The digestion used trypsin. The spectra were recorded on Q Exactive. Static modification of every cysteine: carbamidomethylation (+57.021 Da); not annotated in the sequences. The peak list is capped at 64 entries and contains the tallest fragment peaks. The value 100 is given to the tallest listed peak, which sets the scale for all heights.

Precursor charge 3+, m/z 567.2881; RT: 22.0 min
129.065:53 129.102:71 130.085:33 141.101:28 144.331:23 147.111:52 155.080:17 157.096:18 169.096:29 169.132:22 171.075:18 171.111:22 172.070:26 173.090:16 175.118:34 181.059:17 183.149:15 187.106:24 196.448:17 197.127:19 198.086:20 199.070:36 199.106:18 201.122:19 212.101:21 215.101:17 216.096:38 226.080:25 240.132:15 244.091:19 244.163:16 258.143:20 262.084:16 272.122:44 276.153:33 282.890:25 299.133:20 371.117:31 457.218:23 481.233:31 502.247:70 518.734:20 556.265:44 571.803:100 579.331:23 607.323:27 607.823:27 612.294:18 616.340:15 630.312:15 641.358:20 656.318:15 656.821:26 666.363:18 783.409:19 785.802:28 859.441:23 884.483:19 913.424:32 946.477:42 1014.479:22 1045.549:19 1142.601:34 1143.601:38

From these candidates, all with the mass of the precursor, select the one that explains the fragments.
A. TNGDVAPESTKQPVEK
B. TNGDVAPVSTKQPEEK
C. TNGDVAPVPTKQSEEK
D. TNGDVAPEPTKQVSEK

Option B. Matched b and y ions: 7 for A, 11 for B, 8 for C and 7 for D.

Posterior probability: 0.99
Annotation:
571.803	y(10)++
129.102	y(1)-H2O
502.247	y(4)
147.111	y(1)
272.122	int(GDV)
946.477	y(8)
216.096	b(2)
1143.601	y(10) isotope
199.070	b(2)-NH3
1142.601	y(10)
130.085	y(1)-NH3
276.153	y(2)
371.117	b(4)-NH3
607.823	y(11)++ isotope
607.323	y(11)++
859.441	y(7)
198.086	b(2)-H2O
641.358	int(PVSTKQ)
258.143	y(2)-H2O
1045.549	y(9)
612.294	y(5)-H2O
630.312	y(5)